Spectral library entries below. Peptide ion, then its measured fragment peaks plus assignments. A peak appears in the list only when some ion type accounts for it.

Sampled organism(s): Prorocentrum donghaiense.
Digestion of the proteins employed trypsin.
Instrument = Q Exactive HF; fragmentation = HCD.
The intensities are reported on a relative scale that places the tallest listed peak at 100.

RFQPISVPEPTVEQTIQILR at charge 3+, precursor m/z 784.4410
101.071, 15 = imm. Q
102.055, 4 = imm. E
120.081, 28 = imm. F
171.113, 25 = int PT-CO
173.128, 15 = int IS-CO
175.119, 47 = y1
181.097, 39 = int PT-H2O
183.112, 4 = int IS-H2O
183.149, 4 = int PI-CO
187.143, 4 = int TI-CO
197.128, 4 = int VP
199.107, 54 = int PT
201.123, 12 = int IS
208.109, 4 = b3-NH3 2+
211.144, 4 = int PI
215.139, 4 = int TI
226.118, 37 = int QP
227.102, 54 = int PE
229.117, 6 = int VE
242.148, 8 = int IQ
258.107, 4 = int EQ
280.164, 28 = int PIS-H2O
288.202, 29 = y2
298.176, 6 = int PIS
304.177, 4 = b2
401.286, 21 = y3
425.205, 6 = int PEPT
427.217, 16 = int EPTV
432.232, 24 = b3
529.348, 36 = y4
555.279, 4 = int PTVEQ
642.424, 24 = y5
711.396, 25 = b6-H2O
729.403, 31 = b6
743.478, 42 = y6
800.477, 69 = a7
828.471, 100 = b7
853.531, 5 = y7-H2O
854.512, 6 = y7-NH3
871.537, 36 = y7
982.571, 6 = y8-H2O
1000.576, 65 = y8
1054.569, 90 = b9
1099.639, 28 = y9
1200.691, 12 = y10
1279.726, 5 = y11-H2O
1297.746, 34 = y11
1523.844, 13 = y13
Certainty: 99%